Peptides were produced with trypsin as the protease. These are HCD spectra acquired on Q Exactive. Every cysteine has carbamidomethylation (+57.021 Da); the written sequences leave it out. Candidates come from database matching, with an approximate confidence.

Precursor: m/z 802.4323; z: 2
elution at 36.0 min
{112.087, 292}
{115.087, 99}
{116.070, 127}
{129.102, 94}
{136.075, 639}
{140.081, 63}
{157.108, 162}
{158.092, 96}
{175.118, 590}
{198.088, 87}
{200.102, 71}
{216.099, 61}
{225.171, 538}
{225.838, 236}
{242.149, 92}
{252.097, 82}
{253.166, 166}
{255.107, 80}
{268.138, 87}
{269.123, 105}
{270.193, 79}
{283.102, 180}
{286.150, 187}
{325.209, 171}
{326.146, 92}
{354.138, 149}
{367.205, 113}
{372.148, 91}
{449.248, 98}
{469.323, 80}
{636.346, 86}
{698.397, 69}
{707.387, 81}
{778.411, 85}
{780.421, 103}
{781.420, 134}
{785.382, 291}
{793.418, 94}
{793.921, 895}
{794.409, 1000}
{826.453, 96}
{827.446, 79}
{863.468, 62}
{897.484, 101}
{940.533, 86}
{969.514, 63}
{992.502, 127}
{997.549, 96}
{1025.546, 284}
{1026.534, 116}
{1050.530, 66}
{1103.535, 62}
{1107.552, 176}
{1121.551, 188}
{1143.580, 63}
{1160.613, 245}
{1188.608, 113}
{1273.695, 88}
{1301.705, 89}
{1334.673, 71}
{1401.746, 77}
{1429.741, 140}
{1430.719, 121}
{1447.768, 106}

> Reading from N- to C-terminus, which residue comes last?
Arginine (R).

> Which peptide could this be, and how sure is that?
RINLGGSQAAGYLQR
Assignment confidence: very strong
Alternative assignments: none found

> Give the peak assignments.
{"imm R-NH3": 112.087, "imm Y": 136.075, "y1-H2O": 157.108, "y1-NH3": 158.092, "y1": 175.118, "internal SQ-H2O": 198.088, "internal QA": 200.102, "internal SQ": 216.099, "internal LQ": 242.149, "b2-NH3": 253.166, "b2": 270.193, "y2-NH3": 286.150, "b3-NH3": 367.205, "b9²⁺": 449.248, "y5": 636.346, "b7": 698.397, "y6": 707.387, "y7": 778.411, "prec-H2O²⁺": 793.418, "prec-NH3²⁺": 793.921, "b8": 826.453, "b9": 897.484, "a11": 997.549, "b11": 1025.546, "y10": 1050.530, "y11": 1107.552, "a12": 1160.613, "b12": 1188.608, "a13": 1273.695, "b13": 1301.705, "y13": 1334.673, "b14": 1429.741, "y14-NH3": 1430.719, "y14": 1447.768}

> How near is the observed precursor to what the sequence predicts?
A theoretical m/z of 802.4368 puts the error at -5.6 ppm.